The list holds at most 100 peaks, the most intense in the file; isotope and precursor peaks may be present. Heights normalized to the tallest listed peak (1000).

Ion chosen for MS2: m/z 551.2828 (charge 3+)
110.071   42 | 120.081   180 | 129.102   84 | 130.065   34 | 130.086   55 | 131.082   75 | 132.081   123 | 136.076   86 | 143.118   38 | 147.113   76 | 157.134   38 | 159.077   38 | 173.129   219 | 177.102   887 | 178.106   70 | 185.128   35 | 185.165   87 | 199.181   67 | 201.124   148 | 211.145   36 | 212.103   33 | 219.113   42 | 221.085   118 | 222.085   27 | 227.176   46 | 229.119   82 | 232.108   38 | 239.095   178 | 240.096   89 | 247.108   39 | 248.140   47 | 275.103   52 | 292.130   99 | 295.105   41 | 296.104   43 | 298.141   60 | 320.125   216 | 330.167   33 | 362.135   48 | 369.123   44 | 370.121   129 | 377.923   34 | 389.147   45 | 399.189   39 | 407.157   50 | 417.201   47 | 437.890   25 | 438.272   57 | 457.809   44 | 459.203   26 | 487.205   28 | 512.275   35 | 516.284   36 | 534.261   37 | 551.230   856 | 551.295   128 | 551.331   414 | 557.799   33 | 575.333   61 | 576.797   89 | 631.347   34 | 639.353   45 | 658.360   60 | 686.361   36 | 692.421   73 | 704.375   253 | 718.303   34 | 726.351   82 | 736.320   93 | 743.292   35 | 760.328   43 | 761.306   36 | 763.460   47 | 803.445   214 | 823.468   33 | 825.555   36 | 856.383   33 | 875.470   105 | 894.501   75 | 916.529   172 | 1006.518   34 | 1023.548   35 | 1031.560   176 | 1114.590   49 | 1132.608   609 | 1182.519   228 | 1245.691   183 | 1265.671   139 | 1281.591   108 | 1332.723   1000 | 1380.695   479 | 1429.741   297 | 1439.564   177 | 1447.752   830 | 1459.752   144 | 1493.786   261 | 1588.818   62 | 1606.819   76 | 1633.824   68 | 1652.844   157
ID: [Carbamidomethyl]-FDSLTDLVEHYKK
Estimated confidence: medium
Close rivals: FD[Carbamidomethyl]SLTDLVEHYKK (very low)
Measured neutral mass: 1650.827 Da
Peak annotations for the leading candidate: immonium H at 110.071; immonium F at 120.081; y1-H2O at 129.102; y1-NH3 at 130.086; immonium Y at 136.076; y1 at 147.113; internal SL-CO at 173.129; a1 at 177.102; a1+i at 178.106; internal SL at 201.124; internal DL at 229.119; a2 at 292.130; b2 at 320.125; internal LTD at 330.167; b3-H2O at 389.147; b3 at 407.157; internal DSLT at 417.201; y3 at 438.272; y8²⁺ at 516.284; y9-H2O²⁺ at 557.799; y4 at 575.333; y5-H2O at 686.361; y5 at 704.375; b6-H2O at 718.303; b6 at 736.320; y6 at 803.445; y7 at 916.529; y8 at 1031.560; y9-H2O at 1114.590; y9 at 1132.608; y10 at 1245.691; y11 at 1332.723; y12-H2O at 1429.741; y12 at 1447.752

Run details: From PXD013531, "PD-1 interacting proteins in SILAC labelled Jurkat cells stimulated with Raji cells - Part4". Sample species: Homo sapiens. Recorded for this sample: strain: Jurkat T cells with heavy-labelled Raji B cells; material: PD-1-OST affinity-purified complexes from cell lysate; extract: Strep-Tactin affinity purification. Enzymatic digestion was performed using trypsin. Acquired on Orbitrap Fusion Lumos. Peaks come from MaxQuant's processed lists, in which most multiply charged fragments are given as 1+.